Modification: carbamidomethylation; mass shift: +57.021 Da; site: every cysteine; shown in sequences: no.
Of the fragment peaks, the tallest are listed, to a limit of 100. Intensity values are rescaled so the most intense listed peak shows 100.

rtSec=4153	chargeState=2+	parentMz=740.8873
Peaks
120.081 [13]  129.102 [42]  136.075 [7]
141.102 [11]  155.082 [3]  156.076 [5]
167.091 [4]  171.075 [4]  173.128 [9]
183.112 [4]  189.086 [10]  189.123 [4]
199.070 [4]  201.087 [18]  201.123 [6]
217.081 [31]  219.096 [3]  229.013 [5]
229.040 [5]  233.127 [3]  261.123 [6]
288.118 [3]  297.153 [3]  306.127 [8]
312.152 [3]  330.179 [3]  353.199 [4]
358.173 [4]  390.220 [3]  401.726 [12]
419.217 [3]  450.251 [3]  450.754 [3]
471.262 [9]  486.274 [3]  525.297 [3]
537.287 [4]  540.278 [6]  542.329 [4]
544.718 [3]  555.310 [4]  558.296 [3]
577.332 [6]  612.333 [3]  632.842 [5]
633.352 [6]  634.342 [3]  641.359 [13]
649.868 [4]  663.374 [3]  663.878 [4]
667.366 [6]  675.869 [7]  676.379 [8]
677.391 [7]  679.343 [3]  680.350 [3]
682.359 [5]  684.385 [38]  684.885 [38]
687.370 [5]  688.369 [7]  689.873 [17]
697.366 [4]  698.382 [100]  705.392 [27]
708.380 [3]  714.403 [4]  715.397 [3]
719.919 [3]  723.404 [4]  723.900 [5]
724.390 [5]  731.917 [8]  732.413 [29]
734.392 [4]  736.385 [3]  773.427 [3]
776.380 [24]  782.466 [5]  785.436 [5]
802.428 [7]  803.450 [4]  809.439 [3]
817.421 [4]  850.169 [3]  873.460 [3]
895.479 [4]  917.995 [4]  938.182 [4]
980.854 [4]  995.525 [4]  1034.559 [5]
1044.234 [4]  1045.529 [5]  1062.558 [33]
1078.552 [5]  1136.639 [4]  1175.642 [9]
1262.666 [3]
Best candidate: KVTVNYPPYISEA
Confidence: near certain, 99%
Modified residues: none; Chemical formula: C69H105N15O21; Theoretical neutral mass: 1479.7609 Da; Precursor mass error: -0.6 ppm; Explained intensity: 24%; Bonds covered: 7 of 12; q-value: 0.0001; Source protein: Neurotrimin (NTM, Q9P121); Organism: Homo sapiens; Observed mass: 1479.760 Da
Peak identities:
1062.558 b9
705.392 b6
776.380 y7
201.087 y2-H2O
401.726 b7 2+
1175.642 b10
471.262 internal PPYI
306.127 y3
688.369 b6-NH3
136.075 imm. Y
1034.559 a9
687.370 b6-H2O
1045.529 b9-NH3
358.173 internal YPP
542.329 b5
353.199 b6 2+
219.096 y2
288.118 y3-H2O
1262.666 b11
525.297 b5-NH3
419.217 y4
450.251 b8 2+
450.754 b8 2+ iso1

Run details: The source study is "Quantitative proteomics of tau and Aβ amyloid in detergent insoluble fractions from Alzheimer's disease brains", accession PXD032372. Taxonomy: Homo sapiens. Sample details: material: frontal cortex; clinical group: Alzheimer's disease. The digesting enzyme was Lys-N. MS instrument: Orbitrap Eclipse | fragmentation: HCD.